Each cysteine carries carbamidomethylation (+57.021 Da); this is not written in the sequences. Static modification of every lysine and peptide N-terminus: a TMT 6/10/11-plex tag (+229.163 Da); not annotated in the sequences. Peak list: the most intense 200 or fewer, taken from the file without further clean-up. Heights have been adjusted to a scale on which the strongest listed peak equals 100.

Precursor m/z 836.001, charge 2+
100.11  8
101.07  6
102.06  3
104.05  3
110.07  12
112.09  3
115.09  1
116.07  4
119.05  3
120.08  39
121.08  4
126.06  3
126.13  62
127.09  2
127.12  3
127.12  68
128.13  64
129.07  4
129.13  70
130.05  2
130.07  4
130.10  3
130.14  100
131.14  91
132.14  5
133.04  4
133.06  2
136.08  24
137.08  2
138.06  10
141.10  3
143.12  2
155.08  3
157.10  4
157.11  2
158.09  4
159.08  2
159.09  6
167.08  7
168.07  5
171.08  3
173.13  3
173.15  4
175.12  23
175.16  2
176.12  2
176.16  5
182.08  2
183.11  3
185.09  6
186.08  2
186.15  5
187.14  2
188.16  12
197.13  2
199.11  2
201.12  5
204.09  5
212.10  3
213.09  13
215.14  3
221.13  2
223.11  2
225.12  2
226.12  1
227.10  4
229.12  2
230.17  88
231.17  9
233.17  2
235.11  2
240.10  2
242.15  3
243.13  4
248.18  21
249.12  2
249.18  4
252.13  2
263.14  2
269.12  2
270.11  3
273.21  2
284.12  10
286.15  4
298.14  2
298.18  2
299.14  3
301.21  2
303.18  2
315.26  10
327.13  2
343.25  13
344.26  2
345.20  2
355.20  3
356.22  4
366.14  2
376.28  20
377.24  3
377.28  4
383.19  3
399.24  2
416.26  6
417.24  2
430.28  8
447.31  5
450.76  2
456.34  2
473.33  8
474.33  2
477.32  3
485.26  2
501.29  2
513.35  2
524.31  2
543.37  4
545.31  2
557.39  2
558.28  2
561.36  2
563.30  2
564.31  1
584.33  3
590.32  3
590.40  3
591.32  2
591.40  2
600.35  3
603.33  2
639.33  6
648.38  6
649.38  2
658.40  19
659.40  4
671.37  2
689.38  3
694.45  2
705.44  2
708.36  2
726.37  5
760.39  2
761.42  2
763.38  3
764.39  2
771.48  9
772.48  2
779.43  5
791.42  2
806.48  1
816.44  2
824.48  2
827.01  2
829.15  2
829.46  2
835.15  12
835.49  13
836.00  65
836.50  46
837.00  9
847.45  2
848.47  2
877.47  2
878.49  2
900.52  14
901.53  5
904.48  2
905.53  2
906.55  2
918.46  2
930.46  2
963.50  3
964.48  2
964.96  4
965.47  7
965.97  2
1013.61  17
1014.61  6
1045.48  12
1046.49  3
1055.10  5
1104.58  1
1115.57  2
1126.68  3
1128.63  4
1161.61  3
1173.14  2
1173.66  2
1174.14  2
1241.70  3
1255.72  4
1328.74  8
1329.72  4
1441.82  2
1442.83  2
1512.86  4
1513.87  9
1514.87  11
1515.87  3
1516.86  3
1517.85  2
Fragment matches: {"175.12": "y1 +R", "303.18": "y2 +Q", "416.26": "y3 +L", "545.31": "y4 +E", "450.76": "y7^2 +ELL", "1128.63": "y9 +DI", "1241.70": "y10 +L", "1328.74": "y11 +S", "343.25": "b1 +L", "430.28": "b2 +S", "543.37": "b3 +L", "658.40": "b4 +D", "771.48": "b5 +I", "900.52": "b6 +E", "1013.61": "b7 +L", "1126.68": "b8 +L", "1255.72": "b9 +E", "157.11": "y1-18", "158.09": "y1-17", "286.15": "y2-17", "399.24": "y3-17", "377.24": "y6-18^2", "315.26": "a1", "836.00": "prec^2", "356.22": "int IEL", "485.26": "int ELLE", "101.07": "Q immonium", "102.06": "E immonium", "112.09": "R-17 immonium", "230.17": "tag ion", "126.13": "tag reporter", "127.12": "tag reporter", "128.13": "tag reporter", "129.13": "tag reporter", "130.14": "tag reporter", "131.14": "tag reporter", "132.14": "tag reporter iso1", "176.12": "y1 iso1", "231.17": "tag ion iso1", "344.26": "b1 iso1", "659.40": "b4 iso1", "772.48": "b5 iso1", "836.50": "prec^2 iso1", "837.00": "prec^2 iso2", "901.53": "b6 iso1", "1014.61": "b7 iso1"}
First choice: LSLDIELLELQR
Estimated confidence: 0.99
Other candidates: -
PTMs: only the fixed ones
Calculated mass: 1669.9817 Da
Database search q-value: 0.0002
Observed mass: 1669.987 Da

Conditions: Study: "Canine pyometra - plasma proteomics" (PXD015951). The sample derives from Canis lupus familiaris. Recorded for this sample: material: blood plasma. The digestion used trypsin. Instrument of acquisition: Q Exactive Plus.